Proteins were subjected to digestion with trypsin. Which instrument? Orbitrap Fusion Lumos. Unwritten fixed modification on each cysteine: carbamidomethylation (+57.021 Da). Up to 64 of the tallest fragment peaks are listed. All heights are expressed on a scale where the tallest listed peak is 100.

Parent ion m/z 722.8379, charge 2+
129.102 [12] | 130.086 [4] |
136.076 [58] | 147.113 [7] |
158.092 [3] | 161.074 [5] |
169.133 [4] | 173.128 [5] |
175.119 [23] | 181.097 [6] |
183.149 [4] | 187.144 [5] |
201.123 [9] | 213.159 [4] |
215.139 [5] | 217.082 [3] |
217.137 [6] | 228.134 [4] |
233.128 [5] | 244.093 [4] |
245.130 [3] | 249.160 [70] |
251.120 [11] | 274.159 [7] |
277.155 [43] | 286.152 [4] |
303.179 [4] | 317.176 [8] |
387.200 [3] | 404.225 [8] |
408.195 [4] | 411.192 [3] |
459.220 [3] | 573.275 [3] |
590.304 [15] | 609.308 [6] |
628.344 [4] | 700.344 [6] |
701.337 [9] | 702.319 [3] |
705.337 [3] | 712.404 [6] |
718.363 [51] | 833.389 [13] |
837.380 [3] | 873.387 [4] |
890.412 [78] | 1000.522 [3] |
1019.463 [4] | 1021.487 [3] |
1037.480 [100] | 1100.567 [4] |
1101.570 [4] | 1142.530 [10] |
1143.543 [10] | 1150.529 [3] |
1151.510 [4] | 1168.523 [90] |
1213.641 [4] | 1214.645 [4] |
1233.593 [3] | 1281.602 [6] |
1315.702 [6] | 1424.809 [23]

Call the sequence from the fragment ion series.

The uncharged mass of the precursor at m/z 722.8379 (2+) is 1443.661 Da.

y series, C-terminal end first, starting from the mass of water plus a proton (19.018):
y1 175.119: +156.101 = R
y2 303.179: +128.060 = Q
y3 404.225: +101.046 = T
y4 590.304: +186.079 = W
y5 718.363: +128.059 = Q
y6 833.389: +115.026 = D
y7 890.412: +57.023 = G
y8 1037.480: +147.068 = F
y9 1168.523: +131.043 = M
y10 1281.602: +113.079 = L/I
Mass difference, last y ion to MH+: 163.07 = Y

b ladder (N-terminus first), start = proton (1.007):
b2 277.155: +276.148 = a gap that may be L/I + Y (this step gives no order)
b3 408.195: +131.040 = M

The peptide comes out as YLMFGDQWTQR, calculated mass 1443.661 Da. The masses do not tell L from I, so that choice is not read from the ladders.

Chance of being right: 0.99
What each peak is: 136.076 is Imm-Y, 158.092 is y1-NH3+, 175.119 is y1+, 217.137 is internal LM-CO, 244.093 is internal DQ, 245.130 is internal LM, 249.160 is a2+, 277.155 is b2+, 286.152 is y2-NH3+, 303.179 is y2+, 387.200 is y3-NH3+, 404.225 is y3+, 408.195 is b3+, 573.275 is y4-NH3+, 590.304 is y4+, 701.337 is y5-NH3+, 718.363 is y5+, 833.389 is y6+, 873.387 is y7-NH3+, 890.412 is y7+, 1019.463 is y8-H2O+, 1037.480 is y8+, 1168.523 is y9+, 1281.602 is y10+